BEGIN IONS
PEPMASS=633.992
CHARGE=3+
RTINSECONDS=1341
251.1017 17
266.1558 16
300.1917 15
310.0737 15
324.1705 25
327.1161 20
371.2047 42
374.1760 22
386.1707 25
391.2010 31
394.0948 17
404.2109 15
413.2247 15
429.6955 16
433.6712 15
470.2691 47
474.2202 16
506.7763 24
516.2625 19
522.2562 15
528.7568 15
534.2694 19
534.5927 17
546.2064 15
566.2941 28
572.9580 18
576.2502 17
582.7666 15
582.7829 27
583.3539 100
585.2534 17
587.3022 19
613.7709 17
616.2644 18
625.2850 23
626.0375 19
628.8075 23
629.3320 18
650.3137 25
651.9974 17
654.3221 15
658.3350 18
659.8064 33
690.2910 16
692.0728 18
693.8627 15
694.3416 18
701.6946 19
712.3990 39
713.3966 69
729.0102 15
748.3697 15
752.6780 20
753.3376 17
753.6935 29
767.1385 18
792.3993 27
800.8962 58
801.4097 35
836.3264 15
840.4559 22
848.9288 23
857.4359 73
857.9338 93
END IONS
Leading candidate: SVLSEKEDTAQELVSHK, 0.99
Chemical formula: C80H134N22O31; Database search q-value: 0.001; Protein match: Myosin-9 isoform X1 (LOC101513296, A0A3Q7YFX4); Location: 900-916; Species: Cicer arietinum; Order not shown by the fragments: S1-V2, S4-E5, E7-D8, T9-A10, S15-K17
Peak identities: 371.20: y3+ +SHK, 470.27: y4+ +V, 583.35: y5+ +L, 712.40: y6+ +E, 840.46: y7+ +Q, 506.78: y9++ +TA, 628.81: y11++ +ED, 800.90: y14++ +SEK, 857.44: y15++ +L, 300.19: b3+ +SVL, 516.26: b5+ +SE, 748.37: y13-H2O++, 848.93: y15-NH3++, 522.26: b10-NH3++, 650.31: b12-H2O++, 474.22: internal-SEKE, 857.93: y15++ isotope

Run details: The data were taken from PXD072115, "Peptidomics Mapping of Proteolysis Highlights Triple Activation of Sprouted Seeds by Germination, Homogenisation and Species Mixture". Instrument | timsTOF Pro.